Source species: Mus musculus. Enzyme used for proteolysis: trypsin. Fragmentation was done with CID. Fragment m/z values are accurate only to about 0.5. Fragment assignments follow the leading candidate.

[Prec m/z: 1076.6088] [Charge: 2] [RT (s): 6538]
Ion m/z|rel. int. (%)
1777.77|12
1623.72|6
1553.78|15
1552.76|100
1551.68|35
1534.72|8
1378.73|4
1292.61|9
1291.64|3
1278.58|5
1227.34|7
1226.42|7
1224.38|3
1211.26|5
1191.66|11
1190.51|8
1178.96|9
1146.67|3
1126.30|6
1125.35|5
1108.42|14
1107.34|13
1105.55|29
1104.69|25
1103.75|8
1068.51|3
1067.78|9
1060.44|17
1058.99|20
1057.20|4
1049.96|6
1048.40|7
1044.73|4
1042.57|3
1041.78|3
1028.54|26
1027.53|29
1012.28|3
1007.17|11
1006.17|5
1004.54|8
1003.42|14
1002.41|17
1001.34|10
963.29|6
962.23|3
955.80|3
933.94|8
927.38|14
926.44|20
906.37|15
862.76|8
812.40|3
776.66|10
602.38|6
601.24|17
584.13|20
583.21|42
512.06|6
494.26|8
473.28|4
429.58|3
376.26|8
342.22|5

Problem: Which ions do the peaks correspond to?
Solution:
- 342.22: b_3
- 376.26: y_1
- 512.06: b_5-H2O
- 583.21: b_6-H2O
- 584.13: b_6-H2O iso1
- 601.24: b_6
- 776.66: y_11^2
- 812.40: y_5-NH3
- 906.37: y_14^2
- 926.44: y_6
- 927.38: y_6 iso1
- 962.23: b_9
- 1012.28: y_16^2
- 1027.53: y_7
- 1067.78: precursor-H2O^2
- 1107.34: b_10-H2O
- 1125.35: b_10
- 1190.51: y_8
- 1226.42: b_11
- 1291.64: y_9
- 1534.72: y_11-NH3
- 1551.68: y_11

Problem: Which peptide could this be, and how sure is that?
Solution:
- [Acetyl]-SLVSTAPYTYTPLNLLK[TMT6plex] (confidence 99%)

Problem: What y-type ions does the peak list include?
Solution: y1, y6, y7, y8, y9, y11, y14 and y16.

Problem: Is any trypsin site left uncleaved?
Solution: The peptide contains none.

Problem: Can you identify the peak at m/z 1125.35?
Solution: The peak at m/z 1125.35 comes from b_10, that is, the first 10 residues (SLVSTAPYTY), charge 1+.

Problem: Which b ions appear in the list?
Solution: b3, b6, b9, b10 and b11.